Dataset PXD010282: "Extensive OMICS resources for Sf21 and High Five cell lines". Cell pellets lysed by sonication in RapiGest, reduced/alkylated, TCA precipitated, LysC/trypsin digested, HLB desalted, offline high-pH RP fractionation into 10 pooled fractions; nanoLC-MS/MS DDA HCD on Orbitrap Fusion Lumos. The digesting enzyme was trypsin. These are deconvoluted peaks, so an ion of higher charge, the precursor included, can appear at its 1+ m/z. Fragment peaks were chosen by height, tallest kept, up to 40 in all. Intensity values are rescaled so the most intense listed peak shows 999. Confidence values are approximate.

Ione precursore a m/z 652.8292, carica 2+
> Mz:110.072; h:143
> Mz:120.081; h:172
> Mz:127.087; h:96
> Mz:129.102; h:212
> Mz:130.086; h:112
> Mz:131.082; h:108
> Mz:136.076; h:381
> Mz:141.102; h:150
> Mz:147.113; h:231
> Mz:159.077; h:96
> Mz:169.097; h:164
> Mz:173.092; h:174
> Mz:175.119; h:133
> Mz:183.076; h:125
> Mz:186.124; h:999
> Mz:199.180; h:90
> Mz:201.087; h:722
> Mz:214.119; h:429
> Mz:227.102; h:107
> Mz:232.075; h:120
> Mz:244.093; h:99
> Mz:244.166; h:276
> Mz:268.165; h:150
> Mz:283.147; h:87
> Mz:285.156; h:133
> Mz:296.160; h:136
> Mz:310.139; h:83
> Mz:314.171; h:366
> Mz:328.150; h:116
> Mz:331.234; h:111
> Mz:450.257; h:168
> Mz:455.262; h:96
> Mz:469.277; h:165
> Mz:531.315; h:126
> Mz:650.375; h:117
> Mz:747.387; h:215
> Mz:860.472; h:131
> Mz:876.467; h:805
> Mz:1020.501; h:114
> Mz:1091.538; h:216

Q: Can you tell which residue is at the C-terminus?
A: Lysine, symbol K.

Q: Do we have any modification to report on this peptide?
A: Yes. The peptide carries the following: carbamidomethylation on C4.

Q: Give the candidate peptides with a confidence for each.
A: NVAC[Carbamidomethyl]ITDAEALK 99%

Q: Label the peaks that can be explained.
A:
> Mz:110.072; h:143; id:?
> Mz:120.081; h:172; id:?
> Mz:127.087; h:96; id:?
> Mz:129.102; h:212; id:y1-18
> Mz:130.086; h:112; id:y1-17
> Mz:131.082; h:108; id:?
> Mz:136.076; h:381; id:?
> Mz:141.102; h:150; id:?
> Mz:147.113; h:231; id:y1
> Mz:159.077; h:96; id:?
> Mz:169.097; h:164; id:?
> Mz:173.092; h:174; id:?
> Mz:175.119; h:133; id:?
> Mz:183.076; h:125; id:?
> Mz:186.124; h:999; id:a2
> Mz:199.180; h:90; id:?
> Mz:201.087; h:722; id:?
> Mz:214.119; h:429; id:b2
> Mz:227.102; h:107; id:?
> Mz:232.075; h:120; id:?
> Mz:244.093; h:99; id:?
> Mz:244.166; h:276; id:?
> Mz:268.165; h:150; id:?
> Mz:283.147; h:87; id:?
> Mz:285.156; h:133; id:b3
> Mz:296.160; h:136; id:int(EAL-18)
> Mz:310.139; h:83; id:?
> Mz:314.171; h:366; id:int(EAL)
> Mz:328.150; h:116; id:?
> Mz:331.234; h:111; id:y3
> Mz:450.257; h:168; id:?
> Mz:455.262; h:96; id:?
> Mz:469.277; h:165; id:?
> Mz:531.315; h:126; id:y5
> Mz:650.375; h:117; id:?
> Mz:747.387; h:215; id:y7
> Mz:860.472; h:131; id:y8
> Mz:876.467; h:805; id:?
> Mz:1020.501; h:114; id:y9
> Mz:1091.538; h:216; id:y10

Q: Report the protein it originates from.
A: SFRICE_015688 (SFRICE_015688, A0A2H1WY32, Spodoptera frugiperda), residues 697 to 708.

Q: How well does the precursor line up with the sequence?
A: The deviation from the calculated m/z of 652.8294 is -0.3 ppm.

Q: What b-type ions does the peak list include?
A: b2 and b3.